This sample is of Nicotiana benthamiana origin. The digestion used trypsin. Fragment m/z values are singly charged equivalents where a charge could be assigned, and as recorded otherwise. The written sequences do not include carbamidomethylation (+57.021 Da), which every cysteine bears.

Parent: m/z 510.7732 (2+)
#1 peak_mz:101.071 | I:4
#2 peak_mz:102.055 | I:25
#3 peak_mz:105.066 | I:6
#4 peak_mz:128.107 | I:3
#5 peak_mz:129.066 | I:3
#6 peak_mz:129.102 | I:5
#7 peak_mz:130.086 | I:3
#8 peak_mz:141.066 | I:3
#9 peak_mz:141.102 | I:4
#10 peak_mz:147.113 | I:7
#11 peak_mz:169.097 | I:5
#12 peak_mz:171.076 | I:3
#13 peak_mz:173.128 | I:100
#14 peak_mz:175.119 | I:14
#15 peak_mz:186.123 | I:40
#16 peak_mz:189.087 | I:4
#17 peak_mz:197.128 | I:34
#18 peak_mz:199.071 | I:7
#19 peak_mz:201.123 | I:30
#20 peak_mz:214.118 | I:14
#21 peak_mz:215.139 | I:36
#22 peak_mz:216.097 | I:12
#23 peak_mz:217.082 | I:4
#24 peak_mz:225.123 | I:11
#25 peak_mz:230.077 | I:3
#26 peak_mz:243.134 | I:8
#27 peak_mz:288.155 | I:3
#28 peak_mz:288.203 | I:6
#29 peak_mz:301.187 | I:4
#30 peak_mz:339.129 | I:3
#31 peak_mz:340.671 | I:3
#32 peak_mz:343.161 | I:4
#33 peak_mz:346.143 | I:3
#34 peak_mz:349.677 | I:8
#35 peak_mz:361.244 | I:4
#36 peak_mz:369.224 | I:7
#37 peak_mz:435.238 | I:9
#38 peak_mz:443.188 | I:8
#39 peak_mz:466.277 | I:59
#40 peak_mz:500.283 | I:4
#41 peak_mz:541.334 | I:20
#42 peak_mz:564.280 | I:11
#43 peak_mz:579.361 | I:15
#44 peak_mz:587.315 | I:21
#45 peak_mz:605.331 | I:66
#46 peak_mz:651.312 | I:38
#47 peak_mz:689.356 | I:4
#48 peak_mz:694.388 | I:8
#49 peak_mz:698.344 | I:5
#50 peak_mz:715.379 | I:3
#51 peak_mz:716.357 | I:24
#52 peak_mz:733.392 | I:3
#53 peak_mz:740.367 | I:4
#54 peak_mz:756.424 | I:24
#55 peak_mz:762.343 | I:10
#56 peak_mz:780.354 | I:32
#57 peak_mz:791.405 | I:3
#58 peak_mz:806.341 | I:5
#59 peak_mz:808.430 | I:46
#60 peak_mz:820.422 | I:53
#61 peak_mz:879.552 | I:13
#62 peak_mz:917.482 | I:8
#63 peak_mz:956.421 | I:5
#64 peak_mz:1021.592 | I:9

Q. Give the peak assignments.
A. y1 147.113 | y3 361.244 | y5 605.331 | y6 733.392 | y7 820.422 | b2 201.123 | b3 288.155 | y1-H2O 129.102 | y1-NH3 130.086 | y5-CH4SO 541.334 | y6-H2O 715.379 | y6-NH3 716.357 | y7-CH4SO 756.424 | a2 173.128 | internal-PM[Oxidation]T 346.143 | immonium Q 101.071

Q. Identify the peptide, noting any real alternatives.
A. SLSQPM[Oxidation]TLK [99%]

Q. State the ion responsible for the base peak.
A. The identity of the m/z 173.128 peak is a2: the first 2 residues (SL), charge 1+, minus CO.

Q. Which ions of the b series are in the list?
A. b2 and b3.

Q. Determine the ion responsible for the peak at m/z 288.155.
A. For m/z 288.155, the assignment is b3: the first 3 residues (SLS), charge 1+.

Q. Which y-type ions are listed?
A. y1, y3, y5, y6 and y7.